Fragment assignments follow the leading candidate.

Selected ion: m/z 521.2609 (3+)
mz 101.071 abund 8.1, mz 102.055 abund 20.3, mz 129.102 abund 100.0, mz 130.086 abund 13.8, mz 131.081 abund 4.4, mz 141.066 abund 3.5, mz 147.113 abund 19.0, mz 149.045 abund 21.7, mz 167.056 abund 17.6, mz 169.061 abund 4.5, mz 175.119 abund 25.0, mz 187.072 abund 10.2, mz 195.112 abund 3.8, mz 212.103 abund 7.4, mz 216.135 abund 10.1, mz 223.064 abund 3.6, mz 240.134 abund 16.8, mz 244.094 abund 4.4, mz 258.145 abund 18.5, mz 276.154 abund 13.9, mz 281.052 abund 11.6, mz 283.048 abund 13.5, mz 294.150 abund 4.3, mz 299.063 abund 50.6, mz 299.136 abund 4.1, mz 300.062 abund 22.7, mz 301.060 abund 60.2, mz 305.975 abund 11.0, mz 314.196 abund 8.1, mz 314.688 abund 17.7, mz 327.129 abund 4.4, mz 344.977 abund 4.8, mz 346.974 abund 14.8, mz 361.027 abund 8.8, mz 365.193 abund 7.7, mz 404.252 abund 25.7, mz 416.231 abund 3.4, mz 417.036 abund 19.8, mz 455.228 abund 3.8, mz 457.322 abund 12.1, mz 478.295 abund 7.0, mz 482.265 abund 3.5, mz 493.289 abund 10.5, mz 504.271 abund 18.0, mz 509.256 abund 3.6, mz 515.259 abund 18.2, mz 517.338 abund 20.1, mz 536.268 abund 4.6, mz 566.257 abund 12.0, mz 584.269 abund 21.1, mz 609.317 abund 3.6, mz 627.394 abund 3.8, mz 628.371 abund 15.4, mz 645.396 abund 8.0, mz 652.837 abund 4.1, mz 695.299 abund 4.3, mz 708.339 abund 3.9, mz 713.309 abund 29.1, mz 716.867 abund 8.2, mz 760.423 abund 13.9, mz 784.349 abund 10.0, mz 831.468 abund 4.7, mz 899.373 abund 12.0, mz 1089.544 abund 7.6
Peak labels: 147.113 is y1+ +K, 276.154 is y2+ +E, 404.252 is y3+ +K, 517.338 is y4+ +I, 645.396 is y5+ +Q, 760.423 is y6+ +D, 831.468 is y7+ +A, 416.231 is y7++, 1089.544 is y9+ +EE, 609.317 is y10++ +K, 652.837 is y11++ +S, 716.867 is y13++ +GA, 187.072 is b2+ +EG, 708.339 is b13++, 129.102 is y1-H2O+, 130.086 is y1-NH3+, 258.145 is y2-H2O+, 627.394 is y5-H2O+, 628.371 is y5-NH3+, 314.196 is y5-H2O++, 314.688 is y5-NH3++, 536.268 is y9-H2O++, 169.061 is b2-H2O+, 327.129 is b4-H2O+, 455.228 is b5-H2O+, 584.269 is b6-H2O+, 713.309 is b7-H2O+, 784.349 is b8-H2O+, 899.373 is b9-H2O+, 102.055 is a1+, 515.259 is prec-H2O+++, 101.071 is immonium Q
Peptide candidates:
1. EGASKEEADQIKEK, 99%
PTMs: none
Monoisotopic mass: 1560.7631 Da
Precursor mass error: -1.4 ppm
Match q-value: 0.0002
Protein: Large ribosomal subunit protein bL12 (rplL, Q18CE7)
Location: 97-110
Organism: Clostridioides difficile

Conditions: Taxon: Clostridioides difficile 630. The sample: strain: 630; material: spores; extract: total spore proteins, urea 8 M. Protein cleavage by trypsin. How were the spectra acquired? On Q Exactive HF, using HCD.